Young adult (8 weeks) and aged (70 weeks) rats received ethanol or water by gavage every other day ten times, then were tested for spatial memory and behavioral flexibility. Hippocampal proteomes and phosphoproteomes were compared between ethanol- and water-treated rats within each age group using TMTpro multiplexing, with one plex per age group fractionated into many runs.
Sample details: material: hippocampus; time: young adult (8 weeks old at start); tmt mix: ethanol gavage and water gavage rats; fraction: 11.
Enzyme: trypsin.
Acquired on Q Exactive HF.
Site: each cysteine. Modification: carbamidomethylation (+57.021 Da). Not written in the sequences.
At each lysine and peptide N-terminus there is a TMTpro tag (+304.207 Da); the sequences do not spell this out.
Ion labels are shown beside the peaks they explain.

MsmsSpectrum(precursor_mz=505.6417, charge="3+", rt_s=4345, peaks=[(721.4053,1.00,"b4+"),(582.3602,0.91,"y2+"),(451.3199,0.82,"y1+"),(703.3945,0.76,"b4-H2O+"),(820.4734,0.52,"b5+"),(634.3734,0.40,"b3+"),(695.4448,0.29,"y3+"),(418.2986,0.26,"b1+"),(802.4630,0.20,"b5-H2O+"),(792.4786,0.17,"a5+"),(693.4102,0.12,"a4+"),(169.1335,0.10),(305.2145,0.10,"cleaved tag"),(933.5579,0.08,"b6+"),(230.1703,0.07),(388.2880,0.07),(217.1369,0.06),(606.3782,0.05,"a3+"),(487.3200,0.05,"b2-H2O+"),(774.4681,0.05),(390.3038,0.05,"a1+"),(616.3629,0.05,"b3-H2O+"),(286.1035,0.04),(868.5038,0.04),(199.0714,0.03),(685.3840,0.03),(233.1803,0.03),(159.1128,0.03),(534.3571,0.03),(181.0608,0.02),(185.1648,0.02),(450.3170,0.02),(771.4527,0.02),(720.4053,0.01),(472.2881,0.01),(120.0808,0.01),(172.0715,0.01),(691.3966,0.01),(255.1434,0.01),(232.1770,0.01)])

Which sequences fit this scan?
#1 LSESVLMK: 0.99

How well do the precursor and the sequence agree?
The m/z should be 505.6418 in theory, so the error is -0.1 ppm.

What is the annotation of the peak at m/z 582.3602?
The ion observed at m/z 582.3602 is y2+. It represents the last 2 residues (MK), charge 1+.